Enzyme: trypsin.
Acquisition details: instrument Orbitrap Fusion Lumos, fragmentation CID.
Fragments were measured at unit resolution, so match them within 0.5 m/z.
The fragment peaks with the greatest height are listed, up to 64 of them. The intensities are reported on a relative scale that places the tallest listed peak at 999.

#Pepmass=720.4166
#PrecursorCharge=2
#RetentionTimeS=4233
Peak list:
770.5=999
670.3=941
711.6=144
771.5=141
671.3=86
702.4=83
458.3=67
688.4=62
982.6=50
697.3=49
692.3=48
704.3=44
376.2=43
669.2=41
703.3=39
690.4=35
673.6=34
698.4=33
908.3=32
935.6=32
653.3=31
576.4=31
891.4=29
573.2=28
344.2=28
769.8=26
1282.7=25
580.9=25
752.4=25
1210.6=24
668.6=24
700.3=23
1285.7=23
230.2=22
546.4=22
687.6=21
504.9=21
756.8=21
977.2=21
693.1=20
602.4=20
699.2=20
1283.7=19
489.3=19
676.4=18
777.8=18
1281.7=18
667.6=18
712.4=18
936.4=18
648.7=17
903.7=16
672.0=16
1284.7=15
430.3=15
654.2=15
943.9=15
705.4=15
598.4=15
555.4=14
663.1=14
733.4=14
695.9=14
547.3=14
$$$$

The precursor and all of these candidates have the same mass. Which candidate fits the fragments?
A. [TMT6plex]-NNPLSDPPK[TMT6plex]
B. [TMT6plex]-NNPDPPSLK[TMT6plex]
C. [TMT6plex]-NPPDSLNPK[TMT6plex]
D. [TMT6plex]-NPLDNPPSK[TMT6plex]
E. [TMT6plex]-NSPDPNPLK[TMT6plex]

B
b and y ions matched to peaks: 6 for A, 10 for B, 4 for C, 5 for D and 5 for E.

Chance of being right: 99%
Fragment annotation:
b1: 344.2
y1: 376.2
b2: 458.3
y2: 489.3
b3: 555.4
y3: 576.4
b4-17: 653.3
b4-17 iso1: 654.2
b4: 670.3
b4 iso1: 671.3
y4: 673.6
parent-18^2+: 711.6
y5-18: 752.4
y5: 770.5
y5 iso1: 771.5
y7: 982.6